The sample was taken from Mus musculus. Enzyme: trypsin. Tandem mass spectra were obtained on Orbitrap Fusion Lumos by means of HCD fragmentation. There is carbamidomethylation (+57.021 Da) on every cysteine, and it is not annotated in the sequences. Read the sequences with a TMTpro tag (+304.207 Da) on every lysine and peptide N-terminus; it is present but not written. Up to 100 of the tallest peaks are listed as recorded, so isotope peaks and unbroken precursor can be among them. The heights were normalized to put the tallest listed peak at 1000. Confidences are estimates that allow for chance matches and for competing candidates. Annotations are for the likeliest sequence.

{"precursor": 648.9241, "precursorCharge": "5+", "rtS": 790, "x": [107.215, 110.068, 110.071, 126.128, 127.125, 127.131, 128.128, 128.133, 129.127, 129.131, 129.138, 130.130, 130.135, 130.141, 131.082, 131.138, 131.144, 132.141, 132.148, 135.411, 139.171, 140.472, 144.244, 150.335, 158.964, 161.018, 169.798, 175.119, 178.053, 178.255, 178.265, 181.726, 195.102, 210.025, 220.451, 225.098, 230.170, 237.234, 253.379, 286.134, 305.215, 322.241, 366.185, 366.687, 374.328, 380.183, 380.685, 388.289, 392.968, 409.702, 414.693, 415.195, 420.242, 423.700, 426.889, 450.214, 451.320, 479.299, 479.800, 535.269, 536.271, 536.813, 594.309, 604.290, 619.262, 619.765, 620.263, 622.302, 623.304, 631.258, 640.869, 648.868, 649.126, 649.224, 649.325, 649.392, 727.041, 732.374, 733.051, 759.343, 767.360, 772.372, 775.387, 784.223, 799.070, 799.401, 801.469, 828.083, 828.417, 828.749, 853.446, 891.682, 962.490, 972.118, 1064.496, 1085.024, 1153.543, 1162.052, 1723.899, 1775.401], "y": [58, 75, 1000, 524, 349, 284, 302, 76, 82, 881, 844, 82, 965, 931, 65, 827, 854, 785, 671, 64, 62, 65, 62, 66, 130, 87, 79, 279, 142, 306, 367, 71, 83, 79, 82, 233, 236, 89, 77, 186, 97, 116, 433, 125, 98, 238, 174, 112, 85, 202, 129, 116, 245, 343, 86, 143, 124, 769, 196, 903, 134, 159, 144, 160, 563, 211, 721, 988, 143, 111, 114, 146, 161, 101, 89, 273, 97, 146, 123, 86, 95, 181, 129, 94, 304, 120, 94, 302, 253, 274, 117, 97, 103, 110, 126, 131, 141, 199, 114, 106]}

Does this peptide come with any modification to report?
No, nothing to report.

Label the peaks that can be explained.
175.119 (y1) | 479.299 (y5 2+) | 536.813 (y6 2+) | 732.374 (y13 3+) | 775.387 (y14 3+) | 799.070 (y15 3+) | 828.083 (y16 3+) | 420.242 (b1) | 535.269 (b2) | 622.302 (b3) | 380.183 (b4 2+) | 423.700 (b5 2+) | 801.469 (y8-H2O 2+) | 604.290 (b3-H2O) | 414.693 (b5-H2O 2+) | 450.214 (b6-H2O 2+) | 594.309 (a3) | 225.098 (int SH) | 110.071 (H immonium) | 305.215 (cleaved tag) | 126.128 (reporter ion) | 127.125 (reporter ion) | 127.131 (reporter ion) | 128.128 (reporter ion) | 128.133 (reporter ion) | 129.127 (reporter ion) | 129.131 (reporter ion) | 129.138 (reporter ion) | 130.130 (reporter ion) | 130.135 (reporter ion) | 130.141 (reporter ion) | 131.138 (reporter ion) | 131.144 (reporter ion) | 132.141 (reporter ion) | 132.148 (reporter ion) | 380.685 (b4 2+ M+1) | 415.195 (b5-H2O 2+ M+1) | 479.800 (y5 2+ M+1) | 536.271 (b2 M+1) | 623.304 (b3 M+1) | 799.401 (y15 3+ M+1) | 828.417 (y16 3+ M+1) | 828.749 (y16 3+ M+2)

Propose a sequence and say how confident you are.
DDSHSAEDSEDEKDDHKNVR (prob. 99%)

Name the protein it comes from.
Nuclear ubiquitous casein and cyclin-dependent kinase substrate 1 (Nucks1, Q80XU3), residues 71 to 90.

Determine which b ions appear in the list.
b1, b2, b3, b4 and b5.

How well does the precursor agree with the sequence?
The m/z calculates to 648.9222, so the error is +2.9 ppm.